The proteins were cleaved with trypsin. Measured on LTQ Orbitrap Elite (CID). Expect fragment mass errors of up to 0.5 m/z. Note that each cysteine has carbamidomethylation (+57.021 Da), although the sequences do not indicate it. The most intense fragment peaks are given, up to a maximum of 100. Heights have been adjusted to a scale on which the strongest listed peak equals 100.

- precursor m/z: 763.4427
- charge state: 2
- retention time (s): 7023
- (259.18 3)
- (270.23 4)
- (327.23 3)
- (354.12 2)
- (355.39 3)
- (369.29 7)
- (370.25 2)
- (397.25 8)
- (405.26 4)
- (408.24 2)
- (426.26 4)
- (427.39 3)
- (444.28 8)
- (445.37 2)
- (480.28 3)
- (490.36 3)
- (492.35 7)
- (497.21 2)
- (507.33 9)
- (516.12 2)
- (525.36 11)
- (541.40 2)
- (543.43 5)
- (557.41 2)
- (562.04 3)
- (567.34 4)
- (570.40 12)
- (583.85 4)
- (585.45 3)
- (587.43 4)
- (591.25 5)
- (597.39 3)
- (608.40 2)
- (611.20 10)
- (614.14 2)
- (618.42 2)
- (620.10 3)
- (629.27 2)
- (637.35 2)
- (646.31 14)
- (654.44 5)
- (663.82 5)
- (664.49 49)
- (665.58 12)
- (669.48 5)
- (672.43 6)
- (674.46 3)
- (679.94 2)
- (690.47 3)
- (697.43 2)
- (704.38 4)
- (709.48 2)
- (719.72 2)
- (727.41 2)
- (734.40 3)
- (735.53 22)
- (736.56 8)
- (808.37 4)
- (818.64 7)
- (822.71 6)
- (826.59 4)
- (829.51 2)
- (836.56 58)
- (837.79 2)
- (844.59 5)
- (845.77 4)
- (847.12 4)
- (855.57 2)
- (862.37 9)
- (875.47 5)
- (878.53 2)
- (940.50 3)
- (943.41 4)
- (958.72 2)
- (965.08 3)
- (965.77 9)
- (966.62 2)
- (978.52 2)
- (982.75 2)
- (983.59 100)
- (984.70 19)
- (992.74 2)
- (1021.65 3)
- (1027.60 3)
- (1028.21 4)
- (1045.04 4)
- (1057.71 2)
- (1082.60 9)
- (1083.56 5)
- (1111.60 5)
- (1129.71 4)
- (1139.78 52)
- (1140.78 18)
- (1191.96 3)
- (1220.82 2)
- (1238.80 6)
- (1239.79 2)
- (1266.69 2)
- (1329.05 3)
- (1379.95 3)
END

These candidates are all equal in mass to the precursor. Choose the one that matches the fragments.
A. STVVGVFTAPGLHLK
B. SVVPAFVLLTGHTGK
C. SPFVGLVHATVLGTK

A
Matching b and y ions: 22 for A, 6 for B and 8 for C.

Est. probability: 0.99
Fragment annotation:
- 270.23: b3-H2O
- 369.29: b4-H2O
- 397.25: y3
- 426.26: b5-H2O
- 444.28: b5
- 445.37: b5 isotope
- 525.36: b6-H2O
- 543.43: b6
- 567.34: y5
- 570.40: y11²⁺
- 611.20: y12-H2O²⁺
- 646.31: y6-H2O
- 664.49: y6
- 665.58: y6 isotope
- 669.48: y13²⁺
- 672.43: b7-H2O
- 690.47: b7
- 735.53: y7
- 736.56: y7 isotope
- 836.56: y8
- 844.59: b9-H2O
- 862.37: b9
- 983.59: y9
- 984.70: y9 isotope
- 1082.60: y10
- 1083.56: y10 isotope
- 1111.60: b12-H2O
- 1129.71: b12
- 1139.78: y11
- 1140.78: y11 isotope
- 1238.80: y12
- 1239.79: y12 isotope
- 1266.69: b13
- 1379.95: b14